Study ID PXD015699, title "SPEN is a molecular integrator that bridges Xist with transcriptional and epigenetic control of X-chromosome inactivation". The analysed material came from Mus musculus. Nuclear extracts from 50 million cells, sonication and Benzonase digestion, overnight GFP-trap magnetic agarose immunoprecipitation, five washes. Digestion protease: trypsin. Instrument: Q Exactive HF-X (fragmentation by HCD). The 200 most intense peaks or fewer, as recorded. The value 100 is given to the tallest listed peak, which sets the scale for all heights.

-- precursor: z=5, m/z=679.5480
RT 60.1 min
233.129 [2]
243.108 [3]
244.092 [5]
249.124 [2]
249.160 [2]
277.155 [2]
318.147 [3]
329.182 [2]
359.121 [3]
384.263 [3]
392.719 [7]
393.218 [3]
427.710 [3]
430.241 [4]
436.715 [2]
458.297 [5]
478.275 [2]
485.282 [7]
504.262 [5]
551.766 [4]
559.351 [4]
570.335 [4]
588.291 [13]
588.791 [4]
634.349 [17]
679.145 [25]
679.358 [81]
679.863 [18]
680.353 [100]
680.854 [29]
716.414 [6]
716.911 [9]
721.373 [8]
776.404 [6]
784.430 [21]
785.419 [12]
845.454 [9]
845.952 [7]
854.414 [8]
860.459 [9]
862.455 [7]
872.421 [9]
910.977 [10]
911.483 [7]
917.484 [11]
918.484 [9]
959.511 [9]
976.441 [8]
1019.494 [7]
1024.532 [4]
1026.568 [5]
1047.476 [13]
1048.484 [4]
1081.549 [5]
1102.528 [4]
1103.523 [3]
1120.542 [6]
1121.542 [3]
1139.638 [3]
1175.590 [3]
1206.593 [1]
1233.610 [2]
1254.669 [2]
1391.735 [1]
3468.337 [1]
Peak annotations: y4 (430.24); y8 (784.43); y8^2 (392.72); y10^2 (485.28); y11 (1026.57); y12^2 (570.34); y13 (1254.67); y14 (1391.74); y17^2 (845.45); y19^2 (959.51); b2 (243.11); b8 (872.42); b8^2 (436.72); b9 (1019.49); b10 (1120.54); b11 (1233.61); b8-18 (854.41); b8-18^2 (427.71); b10-18 (1102.53); b10-18^2 (551.77); internal-NE (244.09); internal-FT (249.12); internal-TLN (329.18); internal-NED (359.12); y8^2 13C (393.22); y17^2 13C (845.95); b10-18 13C (1103.52); b10 13C (1121.54)
Sequence: NQGRTEVSFTLNEDLANIHDIGGKPASVSAPR (highly likely, 90%)
Elemental formula: C144H233N45O50; Calculated monoisotopic mass: 3392.7073 Da; Precursor mass error: -1.1 ppm; Backbone bonds with an ion: 14 of 31; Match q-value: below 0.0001; Protein match: General transcription factor IIF subunit 2 (Gtf2f2, Q8R0A0); Location: 48-79; Species: Mus musculus; Observed mass: 3392.704 Da